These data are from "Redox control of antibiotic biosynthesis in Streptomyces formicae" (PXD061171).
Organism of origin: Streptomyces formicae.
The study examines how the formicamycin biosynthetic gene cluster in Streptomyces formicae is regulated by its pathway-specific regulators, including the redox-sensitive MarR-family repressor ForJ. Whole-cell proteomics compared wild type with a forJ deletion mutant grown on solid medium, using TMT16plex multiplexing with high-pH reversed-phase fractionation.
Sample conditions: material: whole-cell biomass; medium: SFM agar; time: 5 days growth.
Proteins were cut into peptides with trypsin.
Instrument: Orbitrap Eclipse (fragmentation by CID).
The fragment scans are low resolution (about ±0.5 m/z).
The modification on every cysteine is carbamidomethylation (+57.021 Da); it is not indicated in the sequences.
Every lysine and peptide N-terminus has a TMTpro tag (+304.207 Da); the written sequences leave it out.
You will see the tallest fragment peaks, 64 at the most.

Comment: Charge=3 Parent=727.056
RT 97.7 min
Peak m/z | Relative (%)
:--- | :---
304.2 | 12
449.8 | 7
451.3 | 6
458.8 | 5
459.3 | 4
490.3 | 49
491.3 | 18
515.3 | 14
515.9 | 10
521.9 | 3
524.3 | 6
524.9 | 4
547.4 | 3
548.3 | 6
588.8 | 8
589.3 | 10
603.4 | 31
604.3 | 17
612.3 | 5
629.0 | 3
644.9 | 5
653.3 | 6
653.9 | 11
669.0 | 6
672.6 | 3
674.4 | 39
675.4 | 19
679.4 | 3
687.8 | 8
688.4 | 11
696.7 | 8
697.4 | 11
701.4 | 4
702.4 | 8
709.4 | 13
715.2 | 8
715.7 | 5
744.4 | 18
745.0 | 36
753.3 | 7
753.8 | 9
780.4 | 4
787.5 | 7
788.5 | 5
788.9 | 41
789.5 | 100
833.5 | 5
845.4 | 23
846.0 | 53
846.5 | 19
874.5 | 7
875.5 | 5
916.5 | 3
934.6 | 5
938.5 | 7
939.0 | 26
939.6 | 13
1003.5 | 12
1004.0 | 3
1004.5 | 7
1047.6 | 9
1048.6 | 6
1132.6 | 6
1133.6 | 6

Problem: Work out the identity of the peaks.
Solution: 304.2 (y2 +ER); 490.3 (y3 +W); 603.4 (y4 +L); 674.4 (y5 +A); 787.5 (y6 +L); 874.5 (y7 +S); 1003.5 (y8 +E); 1132.6 (y9 +E); 547.4 (b2 +LE); 833.5 (b6); 934.6 (b7 +T); 1047.6 (b8 +L); 524.3 (b8++); 588.8 (b9++ +E); 653.3 (b10++ +E); 753.8 (b12++ +SL); 788.9 (b13++ +A); 846.0 (b14++ +L); 939.0 (b15++ +W); 916.5 (b7-H2O); 515.3 (b8-H2O++); 687.8 (b11-H2O++); 491.3 (y3 isotope); 1048.6 (b8 isotope)

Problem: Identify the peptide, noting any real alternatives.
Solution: LEAGGTTLEESLALWER [secure, 99%]